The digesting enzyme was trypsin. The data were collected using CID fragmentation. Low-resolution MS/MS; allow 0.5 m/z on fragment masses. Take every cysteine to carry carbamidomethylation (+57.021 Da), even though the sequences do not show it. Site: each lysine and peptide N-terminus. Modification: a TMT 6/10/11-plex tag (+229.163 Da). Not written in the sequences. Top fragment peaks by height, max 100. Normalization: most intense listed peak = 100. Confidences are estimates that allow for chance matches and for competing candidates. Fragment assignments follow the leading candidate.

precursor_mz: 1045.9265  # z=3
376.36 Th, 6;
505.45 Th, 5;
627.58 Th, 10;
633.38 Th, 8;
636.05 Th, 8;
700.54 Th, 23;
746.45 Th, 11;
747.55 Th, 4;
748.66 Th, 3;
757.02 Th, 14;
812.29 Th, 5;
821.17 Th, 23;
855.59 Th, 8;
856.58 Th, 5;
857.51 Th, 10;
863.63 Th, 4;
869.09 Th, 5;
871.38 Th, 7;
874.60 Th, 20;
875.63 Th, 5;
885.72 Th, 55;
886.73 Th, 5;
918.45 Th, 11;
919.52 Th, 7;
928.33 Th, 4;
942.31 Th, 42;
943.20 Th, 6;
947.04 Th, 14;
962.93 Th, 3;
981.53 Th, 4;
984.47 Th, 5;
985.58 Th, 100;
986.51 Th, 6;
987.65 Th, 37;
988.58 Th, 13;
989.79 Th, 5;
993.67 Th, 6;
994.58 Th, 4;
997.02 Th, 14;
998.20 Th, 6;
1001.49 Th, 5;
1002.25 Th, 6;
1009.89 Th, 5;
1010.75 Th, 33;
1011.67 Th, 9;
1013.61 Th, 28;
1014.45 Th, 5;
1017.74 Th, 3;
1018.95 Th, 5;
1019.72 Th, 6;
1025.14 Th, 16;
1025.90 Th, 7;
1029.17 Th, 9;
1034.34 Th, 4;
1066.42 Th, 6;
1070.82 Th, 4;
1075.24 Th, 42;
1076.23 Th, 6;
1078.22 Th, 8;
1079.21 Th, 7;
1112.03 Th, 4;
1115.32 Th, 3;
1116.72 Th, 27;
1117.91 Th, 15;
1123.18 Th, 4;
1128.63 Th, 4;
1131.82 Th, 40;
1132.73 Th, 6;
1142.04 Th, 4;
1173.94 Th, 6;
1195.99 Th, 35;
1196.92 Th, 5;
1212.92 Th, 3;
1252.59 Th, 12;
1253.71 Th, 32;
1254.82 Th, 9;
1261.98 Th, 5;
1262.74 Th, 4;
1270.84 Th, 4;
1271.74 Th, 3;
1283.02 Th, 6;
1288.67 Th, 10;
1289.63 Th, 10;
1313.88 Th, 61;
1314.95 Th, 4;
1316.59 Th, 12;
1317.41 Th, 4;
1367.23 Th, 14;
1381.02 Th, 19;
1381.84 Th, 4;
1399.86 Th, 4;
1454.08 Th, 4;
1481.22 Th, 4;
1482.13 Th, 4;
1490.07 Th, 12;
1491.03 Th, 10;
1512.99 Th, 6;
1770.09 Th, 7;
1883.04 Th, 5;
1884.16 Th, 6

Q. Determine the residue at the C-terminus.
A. Lysine, symbol K.

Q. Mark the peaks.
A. 376.36 y1 +K, 505.45 y2 +E, 633.38 y3 +Q, 746.45 y4 +L, 874.60 y5 +Q, 987.65 y6 +I, 1116.72 y7 +E, 1253.71 y8 +H, 627.58 y8++, 869.09 y12++, 700.54 b2 +KL, 1070.82 b5 +NQQ, 1270.84 b7 +AE, 636.05 b7++, 1399.86 b8 +E, 1512.99 b9 +L, 757.02 b9++, 821.17 b10++ +Q, 1770.09 b11 +E, 885.72 b11++, 1883.04 b12 +I, 942.31 b12++, 1010.75 b13++ +H, 1075.24 b14++ +E, 1131.82 b15++ +I, 1195.99 b16++ +Q, 1252.59 b17++ +L, 1316.59 b18++ +Q, 1381.02 b19++ +E, 857.51 y5-NH3, 747.55 y4 isotope, 875.63 y5 isotope, 988.58 y6 isotope, 1117.91 y7 isotope, 1254.82 y8 isotope, 1271.74 b7 isotope, 1884.16 b12 isotope

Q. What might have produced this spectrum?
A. KLNQQAEELQEIHEIQLQEK
Match probability: 0.99
Other candidates: nothing close

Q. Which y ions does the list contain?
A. y1, y2, y3, y4, y5, y6, y7, y8 and y12.